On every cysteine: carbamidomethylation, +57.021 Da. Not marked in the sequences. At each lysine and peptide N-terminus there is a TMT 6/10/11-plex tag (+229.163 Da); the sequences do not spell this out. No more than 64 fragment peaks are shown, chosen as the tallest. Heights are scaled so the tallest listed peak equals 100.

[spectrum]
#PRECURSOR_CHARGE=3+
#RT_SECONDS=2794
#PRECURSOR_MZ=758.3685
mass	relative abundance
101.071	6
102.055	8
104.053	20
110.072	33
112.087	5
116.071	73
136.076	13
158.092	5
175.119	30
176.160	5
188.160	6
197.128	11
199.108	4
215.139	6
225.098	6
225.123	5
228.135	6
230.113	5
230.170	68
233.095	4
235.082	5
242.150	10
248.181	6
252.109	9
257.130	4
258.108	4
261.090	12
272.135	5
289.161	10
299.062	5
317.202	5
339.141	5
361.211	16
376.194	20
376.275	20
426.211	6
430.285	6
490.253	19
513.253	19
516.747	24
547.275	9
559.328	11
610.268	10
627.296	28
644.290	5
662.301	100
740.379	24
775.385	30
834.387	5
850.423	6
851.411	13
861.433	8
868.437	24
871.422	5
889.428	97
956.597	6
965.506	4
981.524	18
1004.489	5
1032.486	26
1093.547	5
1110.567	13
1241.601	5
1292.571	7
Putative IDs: {"MEGDLNE[Methyl]MEIQLNHSNR": "90%"}
Formula: C90[13C]4H154N27[15N]O33S2
Backbone bonds with an ion: 16 of 16
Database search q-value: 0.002
Measured neutral mass: 2272.084 Da
Peak annotations:
  101.07 imm(Q)
  102.06 imm(E)
  104.05 imm(M)
  110.07 imm(H)
  112.09 imm(R-17)
  158.09 y1-17
  175.12 y1
  225.10 internal HS
  228.14 internal LN
  230.11 internal NE[Methyl]-28
  230.17 whole tag
  233.10 internal ME-28
  242.15 internal IQ
  252.11 internal NH
  257.13 y4^2
  258.11 internal NE[Methyl]
  261.09 internal ME
  272.14 y2-17
  289.16 y2
  339.14 internal NHS
  361.21 b1
  376.19 y3
  426.21 y7-17^2
  490.25 b2
  513.25 y4
  547.28 b3
  610.27 y5-17
  627.30 y5
  644.29 b4-18
  662.30 b4
  740.38 y6
  775.39 b5
  850.42 y7-18
  851.41 y7-17
  861.43 a6
  868.44 y7
  871.42 b6-18
  889.43 b6
  981.52 y8
  1004.49 a7
  1032.49 b7
  1093.55 y9-17
  1110.57 y9
  1241.60 y10
  1292.57 b9

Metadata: Derived from Mus musculus. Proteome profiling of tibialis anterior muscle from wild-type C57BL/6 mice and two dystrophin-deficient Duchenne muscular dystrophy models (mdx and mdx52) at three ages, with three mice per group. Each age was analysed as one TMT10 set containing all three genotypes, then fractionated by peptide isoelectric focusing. Experimental condition: strain: C57BL/6 background; material: tibialis anterior muscle; health: mixed: healthy and Duchenne muscular dystrophy models; multiplexed genotypes: wild type, mdx, mdx52 (3 mice each); fraction: IEF fraction 58. Proteins were cut into peptides with trypsin. Instrument and fragmentation method: Q Exactive, HCD.